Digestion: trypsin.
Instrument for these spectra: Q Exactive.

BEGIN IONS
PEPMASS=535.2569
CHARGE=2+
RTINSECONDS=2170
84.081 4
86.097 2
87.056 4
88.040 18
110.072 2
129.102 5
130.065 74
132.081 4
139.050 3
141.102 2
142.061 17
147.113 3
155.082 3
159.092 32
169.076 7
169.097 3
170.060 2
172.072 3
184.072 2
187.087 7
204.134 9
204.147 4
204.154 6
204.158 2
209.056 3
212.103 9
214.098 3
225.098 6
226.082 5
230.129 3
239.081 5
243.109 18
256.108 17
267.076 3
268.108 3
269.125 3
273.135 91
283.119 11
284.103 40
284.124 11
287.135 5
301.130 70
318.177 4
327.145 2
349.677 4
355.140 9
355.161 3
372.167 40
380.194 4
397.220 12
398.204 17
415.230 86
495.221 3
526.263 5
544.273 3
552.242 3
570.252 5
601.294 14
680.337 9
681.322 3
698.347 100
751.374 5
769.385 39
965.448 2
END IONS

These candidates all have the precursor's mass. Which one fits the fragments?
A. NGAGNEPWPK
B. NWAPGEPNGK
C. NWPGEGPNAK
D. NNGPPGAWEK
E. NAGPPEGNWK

(B)
Matched b and y ions stand at 3 for A, 11 for B, 3 for C, 1 for D and 2 for E.

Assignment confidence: 99%
Fragment ions: y1 at 147.113, y2 at 204.134, y3 at 318.177, y4 at 415.230, y5 at 544.273, y6 at 601.294, y7 at 698.347, y7²⁺ at 349.677, y8 at 769.385, b2 at 301.130, b3 at 372.167, y1-H2O at 129.102, y4-H2O at 397.220, y4-NH3 at 398.204, y5-H2O at 526.263, y7-H2O at 680.337, y7-NH3 at 681.322, y8-H2O at 751.374, b2-H2O at 283.119, b2-NH3 at 284.103, b3-NH3 at 355.140, a1 at 87.056, a2 at 273.135, int(AP-CO) at 141.102, int(PG) at 155.082, int(AP) at 169.097, int(NG) at 172.072, int(PN) at 212.103, int(PNG) at 269.125, int(PGE) at 284.124, int(APGE) at 355.161, int(PGEPN) at 495.221, int(PGEPNG) at 552.242, immonium K-NH3 at 84.081, immonium W at 159.092